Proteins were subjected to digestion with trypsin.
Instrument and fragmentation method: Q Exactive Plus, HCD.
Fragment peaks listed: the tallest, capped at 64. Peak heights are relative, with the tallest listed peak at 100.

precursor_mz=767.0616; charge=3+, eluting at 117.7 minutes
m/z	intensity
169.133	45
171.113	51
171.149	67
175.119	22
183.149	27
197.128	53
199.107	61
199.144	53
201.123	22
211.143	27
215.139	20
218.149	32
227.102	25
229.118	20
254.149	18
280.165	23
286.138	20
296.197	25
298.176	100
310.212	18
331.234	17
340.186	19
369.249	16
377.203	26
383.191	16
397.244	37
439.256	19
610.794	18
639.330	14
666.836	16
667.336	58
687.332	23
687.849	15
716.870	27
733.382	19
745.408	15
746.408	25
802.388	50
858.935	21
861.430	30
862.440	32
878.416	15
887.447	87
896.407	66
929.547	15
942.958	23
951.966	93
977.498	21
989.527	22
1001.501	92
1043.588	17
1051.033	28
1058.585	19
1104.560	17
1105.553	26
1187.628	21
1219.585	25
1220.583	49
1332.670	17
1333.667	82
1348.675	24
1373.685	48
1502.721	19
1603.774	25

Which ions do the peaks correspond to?
218.149 [y2], 331.234 [y3], 929.547 [y8], 1058.585 [y9], 1187.628 [y10], 1373.685 [y12], 1502.721 [y13], 1603.774 [y14], 802.388 [y14²⁺], 858.935 [y15²⁺], 887.447 [y16²⁺], 951.966 [y17²⁺], 1001.501 [y18²⁺], 1051.033 [y19²⁺], 199.107 [b2], 298.176 [b3], 397.244 [b4], 201.123 [y2-NH3], 942.958 [y17-H2O²⁺], 280.165 [b3-H2O], 171.113 [a2], 369.249 [a4], 169.133 [internal PV-CO], 171.149 [internal VV-CO], 197.128 [internal PV], 199.144 [internal VV], 215.139 [internal LT], 229.118 [internal VE], 286.138 [internal VEG], 296.197 [internal PVV]

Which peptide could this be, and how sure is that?
TPVVEGLTEGEEEELRAELAK [near certain, 99%]

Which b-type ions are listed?
b2, b3 and b4.

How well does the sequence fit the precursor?
Error in ppm: +1.7 (calculated m/z 767.0603).